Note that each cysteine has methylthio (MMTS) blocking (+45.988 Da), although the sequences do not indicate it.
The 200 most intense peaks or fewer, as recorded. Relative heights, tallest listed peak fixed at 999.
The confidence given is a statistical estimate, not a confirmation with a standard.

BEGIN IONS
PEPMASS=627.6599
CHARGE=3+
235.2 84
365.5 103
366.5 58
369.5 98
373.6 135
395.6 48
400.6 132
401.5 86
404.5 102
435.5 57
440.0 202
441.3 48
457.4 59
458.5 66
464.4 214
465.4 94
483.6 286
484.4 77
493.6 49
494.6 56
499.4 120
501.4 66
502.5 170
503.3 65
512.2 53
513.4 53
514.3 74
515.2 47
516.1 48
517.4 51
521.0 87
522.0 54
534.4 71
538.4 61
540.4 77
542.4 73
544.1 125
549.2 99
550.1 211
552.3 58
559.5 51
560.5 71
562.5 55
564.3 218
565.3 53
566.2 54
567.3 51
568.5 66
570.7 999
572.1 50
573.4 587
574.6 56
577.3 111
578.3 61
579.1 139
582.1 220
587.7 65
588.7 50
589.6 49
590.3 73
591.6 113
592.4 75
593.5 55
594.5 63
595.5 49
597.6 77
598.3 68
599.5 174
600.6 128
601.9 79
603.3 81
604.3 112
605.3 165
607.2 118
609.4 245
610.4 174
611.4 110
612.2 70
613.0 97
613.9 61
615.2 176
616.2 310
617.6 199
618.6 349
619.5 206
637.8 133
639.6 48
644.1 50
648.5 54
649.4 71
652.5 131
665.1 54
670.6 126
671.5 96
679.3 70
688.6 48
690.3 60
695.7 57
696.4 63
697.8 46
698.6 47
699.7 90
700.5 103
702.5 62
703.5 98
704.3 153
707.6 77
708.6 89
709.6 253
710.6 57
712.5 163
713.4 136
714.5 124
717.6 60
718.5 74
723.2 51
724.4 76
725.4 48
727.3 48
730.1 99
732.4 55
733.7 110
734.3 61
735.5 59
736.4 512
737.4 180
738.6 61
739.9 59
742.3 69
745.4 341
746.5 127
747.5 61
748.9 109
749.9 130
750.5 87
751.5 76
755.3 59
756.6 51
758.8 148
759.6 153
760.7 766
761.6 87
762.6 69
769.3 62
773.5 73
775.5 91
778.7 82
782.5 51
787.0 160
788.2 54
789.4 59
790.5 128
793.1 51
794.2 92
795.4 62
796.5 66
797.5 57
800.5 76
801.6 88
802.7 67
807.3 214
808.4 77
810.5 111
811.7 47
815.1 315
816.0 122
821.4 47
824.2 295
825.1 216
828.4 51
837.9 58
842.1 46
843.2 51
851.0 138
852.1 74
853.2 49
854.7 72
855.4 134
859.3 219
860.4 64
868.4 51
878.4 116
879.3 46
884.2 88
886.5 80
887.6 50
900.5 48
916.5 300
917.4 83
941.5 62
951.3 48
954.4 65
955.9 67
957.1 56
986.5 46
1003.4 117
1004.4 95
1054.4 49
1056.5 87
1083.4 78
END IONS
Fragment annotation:
mz,ion
573.4,y12 2+
736.4,b7
745.4,y7
815.1,y17-H2O 2+ or b17-H2O 2+
916.5,y9
824.2,y17 2+ or b17 2+
859.3,y8 or y18 2+
807.3,b8
464.4,y4
440.0,b9 2+
737.4,b7 iso1
502.5,y10 2+
605.3,b6-H2O
746.5,y7 iso1
1003.4,y10
878.4,b9
577.3,y5
1004.4,y10 iso1
235.2,b2
917.4,y9 iso1
808.4,b8 iso1
552.3,b5
879.3,b9 iso1
Candidate peptides:
* YAMVSAIAASGNPAIVMSK, firm
Calculated monoisotopic mass: 1879.9536 Da
Precursor mass error: +2.3 ppm
Source protein: Large ribosomal subunit protein uL4 C-terminal domain-containing protein (BEMITA_LOCUS12542, A0A9P0C6V3)
Location: 124-142
Precursor neutral mass: 1879.958 Da
Residues the ladder does not order: Y1-A2, M3-S5, A6-I7, G11-N12, P13-A14, V16-K19

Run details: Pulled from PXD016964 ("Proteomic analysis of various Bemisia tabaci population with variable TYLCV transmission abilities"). This sample is of Bemisia tabaci origin. Whole-body proteomes of nine laboratory-reared whitefly populations from two cryptic species (MEAM1 and MED) differing in their ability to transmit Tomato yellow leaf curl virus were compared. The aim was to find insect and bacterial symbiont proteins associated with efficient virus transmission, with three biological and three technical replicates per population. Recorded for this sample: material: whole adult insects; medium: cotton seedlings. Peptides were produced with trypsin as the protease. Instrument | LTQ Orbitrap Velos. MS2 resolution: low (0.5 m/z tolerance).